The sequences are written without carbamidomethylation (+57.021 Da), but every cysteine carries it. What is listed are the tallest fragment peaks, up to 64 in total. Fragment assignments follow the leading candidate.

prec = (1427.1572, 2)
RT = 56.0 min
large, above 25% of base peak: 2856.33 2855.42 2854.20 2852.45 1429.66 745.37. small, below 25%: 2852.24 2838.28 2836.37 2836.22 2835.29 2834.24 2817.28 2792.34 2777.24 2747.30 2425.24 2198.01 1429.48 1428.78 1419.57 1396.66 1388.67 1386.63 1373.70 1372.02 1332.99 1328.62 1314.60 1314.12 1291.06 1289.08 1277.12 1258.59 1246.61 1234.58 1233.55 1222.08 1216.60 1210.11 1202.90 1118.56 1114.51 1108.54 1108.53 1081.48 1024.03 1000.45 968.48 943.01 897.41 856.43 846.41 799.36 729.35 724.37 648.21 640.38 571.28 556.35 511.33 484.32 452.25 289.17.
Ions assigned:
745.37: y6
846.41: y7
1108.54: y9
571.28: b5
729.35: b7
897.41: b8-H2O
Match: ALEEQGTWTTDPLDGMYVTPMVENR, about even

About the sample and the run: Species of origin: Chryseobacterium nematophagum. Recorded for this sample: material: culture supernatant (secreted proteins); time: overnight culture; extract: TCA precipitation. The digest was prepared with trypsin. Recorded on timsTOF HT.